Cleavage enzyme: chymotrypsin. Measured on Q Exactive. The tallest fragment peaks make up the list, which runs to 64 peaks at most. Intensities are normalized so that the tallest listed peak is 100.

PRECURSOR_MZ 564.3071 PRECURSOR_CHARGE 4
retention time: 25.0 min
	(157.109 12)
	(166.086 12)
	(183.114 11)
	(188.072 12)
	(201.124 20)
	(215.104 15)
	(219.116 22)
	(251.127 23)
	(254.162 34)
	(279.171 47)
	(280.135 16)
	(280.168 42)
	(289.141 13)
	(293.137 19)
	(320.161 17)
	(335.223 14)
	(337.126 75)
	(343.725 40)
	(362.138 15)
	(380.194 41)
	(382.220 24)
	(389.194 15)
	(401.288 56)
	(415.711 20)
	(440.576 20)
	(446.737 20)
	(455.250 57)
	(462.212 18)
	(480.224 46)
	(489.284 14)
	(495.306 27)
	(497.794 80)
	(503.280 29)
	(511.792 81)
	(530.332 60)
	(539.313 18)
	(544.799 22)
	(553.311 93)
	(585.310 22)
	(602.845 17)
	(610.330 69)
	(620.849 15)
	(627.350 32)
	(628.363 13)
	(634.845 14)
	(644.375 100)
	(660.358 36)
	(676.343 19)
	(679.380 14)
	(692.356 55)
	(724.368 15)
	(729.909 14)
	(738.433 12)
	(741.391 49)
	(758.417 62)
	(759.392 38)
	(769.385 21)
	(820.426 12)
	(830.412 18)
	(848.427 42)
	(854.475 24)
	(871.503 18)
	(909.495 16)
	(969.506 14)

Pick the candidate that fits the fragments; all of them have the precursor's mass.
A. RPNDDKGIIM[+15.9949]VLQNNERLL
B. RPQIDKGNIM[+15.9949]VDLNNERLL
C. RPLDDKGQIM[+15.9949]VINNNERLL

B, i.e. RPQIDKGNIM[+15.9949]VDLNNERLL.

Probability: 0.99
Ion assignments: 401.288 = y3; 530.332 = y4; 644.375 = y5; 758.417 = y6; 871.503 = y7; 254.162 = b2; 382.220 = b3; 495.306 = b4; 610.330 = b5; 738.433 = b6; 909.495 = b8; 455.250 = b8++; 511.792 = b9++; 585.310 = b10++; 634.845 = b11++; 692.356 = b12++; 627.350 = y5-NH3; 741.391 = y6-NH3; 854.475 = y7-NH3; 969.506 = y8-NH3; 446.737 = b8-NH3++; 503.280 = b9-NH3++; 215.104 = internal VD; 362.138 = internal M[+15.9949]VD